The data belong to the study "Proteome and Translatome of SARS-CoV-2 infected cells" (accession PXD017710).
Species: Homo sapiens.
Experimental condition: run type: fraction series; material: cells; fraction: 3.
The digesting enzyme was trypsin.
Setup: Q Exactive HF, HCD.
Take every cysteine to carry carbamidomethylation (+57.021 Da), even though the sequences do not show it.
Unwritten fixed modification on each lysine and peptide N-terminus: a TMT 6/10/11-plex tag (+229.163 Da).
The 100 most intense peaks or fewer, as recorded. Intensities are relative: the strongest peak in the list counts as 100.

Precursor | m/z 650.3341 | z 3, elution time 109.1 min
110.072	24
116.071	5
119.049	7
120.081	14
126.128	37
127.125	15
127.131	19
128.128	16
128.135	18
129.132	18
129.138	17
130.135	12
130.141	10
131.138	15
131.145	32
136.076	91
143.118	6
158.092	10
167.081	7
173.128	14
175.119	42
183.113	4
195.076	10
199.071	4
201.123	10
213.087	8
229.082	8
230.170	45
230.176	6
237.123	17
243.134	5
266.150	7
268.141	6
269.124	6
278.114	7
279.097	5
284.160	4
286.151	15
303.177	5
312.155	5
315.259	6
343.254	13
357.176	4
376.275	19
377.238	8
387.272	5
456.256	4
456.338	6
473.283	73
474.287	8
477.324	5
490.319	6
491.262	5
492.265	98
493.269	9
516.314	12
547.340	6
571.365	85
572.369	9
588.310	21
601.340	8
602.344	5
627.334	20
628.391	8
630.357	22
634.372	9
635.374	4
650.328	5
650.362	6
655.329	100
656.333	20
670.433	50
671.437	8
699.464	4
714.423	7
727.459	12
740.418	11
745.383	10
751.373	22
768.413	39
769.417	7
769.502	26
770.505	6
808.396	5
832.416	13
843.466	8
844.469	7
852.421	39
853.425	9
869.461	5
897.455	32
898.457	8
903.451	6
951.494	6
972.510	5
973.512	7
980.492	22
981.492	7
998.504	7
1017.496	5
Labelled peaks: 655.329: b3, 492.265: b2, 136.076: immonium Y, 473.283: y4, 230.170: cleaved tag, 175.119: y1, 768.413: b4, 852.421: y7, 126.128: reporter ion, 897.455: b5, 131.145: reporter ion, 751.373: y6, 980.492: b6-H2O, 588.310: y5, 627.334: a3, 656.333: b3 M+1, 127.131: reporter ion, 128.135: reporter ion, 129.132: reporter ion, 129.138: reporter ion, 128.128: reporter ion, 286.151: y2-NH3, 131.138: reporter ion, 127.125: reporter ion, 173.128: TV-CO internal, 120.081: immonium F, 130.135: reporter ion, 740.418: a4, 130.141: reporter ion, 201.123: TV internal, 158.092: y1-NH3, 493.269: b2 M+1, 853.425: y7 M+1, 474.287: y4 M+1, 377.238: b1, 898.457: b5 M+1, 981.492: b6-H2O M+1, 769.417: b4 M+1, 998.504: b6, 951.494: y8, 303.177: y2, 650.328: precursor+++, 243.134: IE internal, 869.461: a5, 279.097: DY internal, 183.113: TV-H2O internal, 456.256: y4-NH3
Shortlist: {"FDYIETVTYDGIQR": "confident, 99%"}
Precursor error: +1.2 ppm | Intensity explained: 65% | Neutral mass: 1947.980 Da